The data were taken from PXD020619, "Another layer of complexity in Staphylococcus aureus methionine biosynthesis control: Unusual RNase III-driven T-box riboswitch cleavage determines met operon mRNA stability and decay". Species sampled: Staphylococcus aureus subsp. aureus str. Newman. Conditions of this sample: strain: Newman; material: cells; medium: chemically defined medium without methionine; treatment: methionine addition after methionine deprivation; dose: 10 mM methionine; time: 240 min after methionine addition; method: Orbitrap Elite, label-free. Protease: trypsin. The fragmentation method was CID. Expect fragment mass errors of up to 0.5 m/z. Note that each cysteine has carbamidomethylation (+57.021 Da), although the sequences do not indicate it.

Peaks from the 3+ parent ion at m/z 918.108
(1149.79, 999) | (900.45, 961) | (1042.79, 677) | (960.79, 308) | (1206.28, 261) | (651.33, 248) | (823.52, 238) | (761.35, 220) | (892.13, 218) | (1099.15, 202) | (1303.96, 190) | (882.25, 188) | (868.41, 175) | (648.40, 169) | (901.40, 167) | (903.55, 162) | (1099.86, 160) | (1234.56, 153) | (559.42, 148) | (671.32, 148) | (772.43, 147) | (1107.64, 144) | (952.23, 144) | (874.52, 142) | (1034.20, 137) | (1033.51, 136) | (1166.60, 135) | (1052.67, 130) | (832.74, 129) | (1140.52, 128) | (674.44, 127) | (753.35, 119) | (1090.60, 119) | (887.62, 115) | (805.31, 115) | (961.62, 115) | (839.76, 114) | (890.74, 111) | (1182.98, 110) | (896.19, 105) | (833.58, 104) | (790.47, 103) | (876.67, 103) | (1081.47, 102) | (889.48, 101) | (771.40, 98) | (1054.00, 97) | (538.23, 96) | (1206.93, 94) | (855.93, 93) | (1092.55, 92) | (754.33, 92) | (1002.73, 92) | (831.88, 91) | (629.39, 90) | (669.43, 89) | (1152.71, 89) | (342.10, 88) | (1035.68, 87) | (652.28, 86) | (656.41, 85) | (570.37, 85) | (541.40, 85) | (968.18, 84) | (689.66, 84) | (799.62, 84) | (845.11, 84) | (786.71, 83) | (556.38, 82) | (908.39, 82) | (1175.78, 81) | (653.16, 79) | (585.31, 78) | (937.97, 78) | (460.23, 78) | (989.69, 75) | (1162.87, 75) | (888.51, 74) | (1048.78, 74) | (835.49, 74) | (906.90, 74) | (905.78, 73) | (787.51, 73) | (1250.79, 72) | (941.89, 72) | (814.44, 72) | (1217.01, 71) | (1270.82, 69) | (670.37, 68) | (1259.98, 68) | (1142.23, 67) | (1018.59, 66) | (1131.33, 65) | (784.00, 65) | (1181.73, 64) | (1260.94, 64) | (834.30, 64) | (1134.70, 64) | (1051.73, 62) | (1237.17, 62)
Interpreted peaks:
648.40  y6
761.35  y7 +I
839.76  y16^2+
1042.79  y20^2+
1099.15  y21^2+ +I
1149.79  y22^2+ +T
1206.28  y23^2+ +I
1270.82  y24^2+ +E
342.10  b3 +[Delta:H(2)C(2)]-DAE
556.38  b5 +IT
669.43  b6 +I
903.55  b8 +YA
1018.59  b9 +D
1303.96  b25^2+
651.33  b6-H2O
960.79  y9 or b18^2+
652.28  b6-H2O isotope
Top candidate: [Delta:H(2)C(2)]-DAEITIYADGSDESDAIQAISDVLSK (fair)
Precursor neutral mass: 2751.302 Da